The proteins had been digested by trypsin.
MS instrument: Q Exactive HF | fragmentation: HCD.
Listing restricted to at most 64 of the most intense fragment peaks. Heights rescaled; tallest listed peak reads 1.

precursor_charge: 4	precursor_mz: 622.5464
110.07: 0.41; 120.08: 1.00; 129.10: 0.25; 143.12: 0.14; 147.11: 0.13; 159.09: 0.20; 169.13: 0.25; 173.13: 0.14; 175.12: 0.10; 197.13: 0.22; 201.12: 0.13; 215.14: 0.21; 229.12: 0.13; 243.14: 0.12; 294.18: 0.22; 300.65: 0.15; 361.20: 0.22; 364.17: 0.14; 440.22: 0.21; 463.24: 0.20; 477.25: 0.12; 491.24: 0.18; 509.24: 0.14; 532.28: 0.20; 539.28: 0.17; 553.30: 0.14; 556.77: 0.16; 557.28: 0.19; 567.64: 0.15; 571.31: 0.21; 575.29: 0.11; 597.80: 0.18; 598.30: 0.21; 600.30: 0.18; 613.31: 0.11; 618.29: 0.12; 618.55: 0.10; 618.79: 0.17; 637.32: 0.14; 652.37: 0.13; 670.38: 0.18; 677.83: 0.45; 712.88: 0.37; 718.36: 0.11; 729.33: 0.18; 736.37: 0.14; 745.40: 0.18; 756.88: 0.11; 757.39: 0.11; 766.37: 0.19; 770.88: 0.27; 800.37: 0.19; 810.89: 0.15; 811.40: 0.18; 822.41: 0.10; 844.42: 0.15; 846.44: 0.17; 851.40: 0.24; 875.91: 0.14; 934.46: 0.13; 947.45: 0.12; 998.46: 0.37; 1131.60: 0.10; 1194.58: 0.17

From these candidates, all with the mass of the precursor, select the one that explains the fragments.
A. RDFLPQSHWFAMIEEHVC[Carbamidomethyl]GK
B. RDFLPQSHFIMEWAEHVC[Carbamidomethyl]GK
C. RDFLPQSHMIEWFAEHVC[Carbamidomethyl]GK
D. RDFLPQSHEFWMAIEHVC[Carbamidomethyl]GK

C, which is RDFLPQSHMIEWFAEHVC[Carbamidomethyl]GK. The b and y ion matches total 10 for A, 11 for B, 16 for C and 10 for D.

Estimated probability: 99%
Peak labels: 120.08 is imm F, 677.83 is b11++, 110.07 is imm H, 770.88 is b12++, 129.10 is y1-H2O+, 159.09 is imm W, 532.28 is b4+, 463.24 is y4+, 800.37 is y7+, 491.24 is b8++, 729.33 is y6+, 600.30 is y5+, 556.77 is b9++, 300.65 is y5++, 844.42 is b7+, 364.17 is y3+, 147.11 is y1+, 618.29 is precursor-NH3++++, 947.45 is y8+, 757.39 is b6+, 613.31 is b10++, 618.55 is precursor-NH3++++ isotope
Likely interfering peptide: ISVDGVVPVFDNIM[Oxidation]SQK (3+, m/z 621.99): 201.12 is b2+, 509.24 is y4+, 571.31 is b6+, 670.38 is b7+, 736.37 is y6+, 998.46 is y8+, 1194.58 is y10+